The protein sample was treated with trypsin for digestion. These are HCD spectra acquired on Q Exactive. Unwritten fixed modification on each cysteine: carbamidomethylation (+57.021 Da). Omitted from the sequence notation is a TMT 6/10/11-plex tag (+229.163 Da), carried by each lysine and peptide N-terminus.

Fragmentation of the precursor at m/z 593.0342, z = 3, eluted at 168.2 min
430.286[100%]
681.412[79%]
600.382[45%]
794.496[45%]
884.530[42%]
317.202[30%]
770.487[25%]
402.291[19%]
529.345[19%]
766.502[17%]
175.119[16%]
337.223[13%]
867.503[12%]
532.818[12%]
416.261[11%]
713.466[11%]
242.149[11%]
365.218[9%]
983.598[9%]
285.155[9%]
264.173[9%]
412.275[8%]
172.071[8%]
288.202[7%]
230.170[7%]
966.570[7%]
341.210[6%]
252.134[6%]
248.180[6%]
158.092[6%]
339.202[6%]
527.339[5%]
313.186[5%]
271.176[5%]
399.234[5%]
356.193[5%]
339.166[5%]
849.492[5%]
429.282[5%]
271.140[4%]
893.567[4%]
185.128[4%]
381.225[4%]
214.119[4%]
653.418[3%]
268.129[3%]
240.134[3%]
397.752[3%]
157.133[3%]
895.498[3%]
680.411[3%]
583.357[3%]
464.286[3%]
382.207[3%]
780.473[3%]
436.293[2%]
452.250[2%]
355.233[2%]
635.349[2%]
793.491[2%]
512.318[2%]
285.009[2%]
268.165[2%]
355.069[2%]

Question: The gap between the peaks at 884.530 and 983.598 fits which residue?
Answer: The peaks are 99.068 apart, matching valine (V) with residue mass 99.068.

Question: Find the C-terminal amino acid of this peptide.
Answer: Residue: arginine (R).

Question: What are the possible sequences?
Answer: SIPPGLVNGLALQLR
Posterior probability: 99%

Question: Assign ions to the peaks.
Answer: int. LA-CO at 157.13; y1-NH3 at 158.09; int. NG at 172.07; y1 at 175.12; int. LA at 185.13; int. VN at 214.12; whole tag at 230.17; int. LQ at 242.15; int. PPG at 252.13; int. PGL at 268.17; int. VNG at 271.14; y2-NH3 at 271.18; int. NGL at 285.16; y2 at 288.20; int. ALQ at 313.19; b1 at 317.20; int. LQL at 355.23; int. NGLA at 356.19; int. IPPG at 365.22; y3-NH3 at 399.23; a2 at 402.29; b2-H2O at 412.28; y3 at 416.26; b2 at 430.29; int. PPGLV at 464.29; y4-NH3 at 512.32; b3 at 527.34; y4 at 529.35; y5-NH3 at 583.36; y5 at 600.38; a5 at 653.42; b5 at 681.41; y6 at 713.47; a6 at 766.50; y7 at 770.49; b6 at 794.50; y8-NH3 at 867.50; y8 at 884.53; b7 at 893.57; y9-NH3 at 966.57; y9 at 983.60